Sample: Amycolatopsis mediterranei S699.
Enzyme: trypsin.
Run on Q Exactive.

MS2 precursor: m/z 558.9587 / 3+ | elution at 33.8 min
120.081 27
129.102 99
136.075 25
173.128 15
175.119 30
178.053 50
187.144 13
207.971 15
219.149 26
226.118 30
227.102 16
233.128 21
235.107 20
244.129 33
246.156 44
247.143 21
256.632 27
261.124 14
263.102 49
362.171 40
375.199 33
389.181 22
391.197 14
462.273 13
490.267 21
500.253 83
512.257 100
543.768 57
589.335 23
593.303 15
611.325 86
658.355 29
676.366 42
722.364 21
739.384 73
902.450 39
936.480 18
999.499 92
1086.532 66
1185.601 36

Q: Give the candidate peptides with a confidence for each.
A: KDFVVSPYQVHEAR
Reliability: high, 99%

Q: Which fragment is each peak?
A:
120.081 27 Imm-F
129.102 99 unknown
136.075 25 Imm-Y
173.128 15 unknown
175.119 30 y1
178.053 50 unknown
187.144 13 unknown
207.971 15 unknown
219.149 26 FV-CO internal
226.118 30 b2-H2O
227.102 16 b2-NH3
233.128 21 PY-CO internal
235.107 20 DF-CO internal
244.129 33 b2
246.156 44 y2
247.143 21 FV internal
256.632 27 y4++
261.124 14 PY internal
263.102 49 DF internal
362.171 40 DFV internal
375.199 33 y3
389.181 22 PYQ internal
391.197 14 b3
462.273 13 a4
490.267 21 b4
500.253 83 y8++
512.257 100 y4
543.768 57 y9++
589.335 23 b5
593.303 15 y10++
611.325 86 y5
658.355 29 b6-H2O
676.366 42 b6
722.364 21 y6-NH3
739.384 73 y6
902.450 39 y7
936.480 18 b8
999.499 92 y8
1086.532 66 y9
1185.601 36 y10